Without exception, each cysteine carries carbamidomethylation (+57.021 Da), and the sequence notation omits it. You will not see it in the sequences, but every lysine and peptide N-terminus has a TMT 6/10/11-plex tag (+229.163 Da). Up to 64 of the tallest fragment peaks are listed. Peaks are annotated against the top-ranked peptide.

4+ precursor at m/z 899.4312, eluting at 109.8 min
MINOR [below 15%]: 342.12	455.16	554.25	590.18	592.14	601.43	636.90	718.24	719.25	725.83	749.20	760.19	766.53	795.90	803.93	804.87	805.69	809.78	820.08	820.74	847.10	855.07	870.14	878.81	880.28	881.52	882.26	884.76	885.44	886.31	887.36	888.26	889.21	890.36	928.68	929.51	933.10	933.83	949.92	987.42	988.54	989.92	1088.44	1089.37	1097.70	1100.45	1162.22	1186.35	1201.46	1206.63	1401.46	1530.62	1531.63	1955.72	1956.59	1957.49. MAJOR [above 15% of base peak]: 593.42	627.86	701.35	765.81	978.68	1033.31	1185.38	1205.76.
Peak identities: y11^2 at 593.42; y20^2 at 1033.31; y11 at 1185.38; b17^2 at 978.68; b11^2 at 701.35; b12^2 at 765.81; b21^2 at 1205.76; y11 M+1 at 1186.35; y16^2 at 870.14; b8 at 1100.45; b17 at 1955.72; y7 at 749.20; b17 M+1 at 1956.59; y22^2 at 1162.22; b12 at 1530.62; b12 M+1 at 1531.63; b11 at 1401.46; b9 at 1201.46; y21^2 at 1097.70
Sequence: LGIDEDEVTAEEPSAAVPDEIPPLEGDEDASR
Match confidence: fairly high
PTMs: only the fixed ones | Molecular formula: C149[13C]4H241N36[15N]O62 | Monoisotopic mass: 3593.6947 Da | Precursor error: +0.3 ppm | Share of listed intensity explained: 53% | Protein: Heat shock protein HSP 90-beta (Hsp90ab1, P11499) | Residues: 688-719 | Species: Mus musculus | Cleavage: one end was not made by the enzyme | Stretches of unproven order: L1-V8, P13-A16, P18-I21, P22-E25, G26-R32

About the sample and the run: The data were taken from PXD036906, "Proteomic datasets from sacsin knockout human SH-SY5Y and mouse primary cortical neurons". The sample was taken from Mus musculus. Digest: trypsin. Fragmentation method: CID. Fragment masses are of low resolution, good to about 0.5 m/z.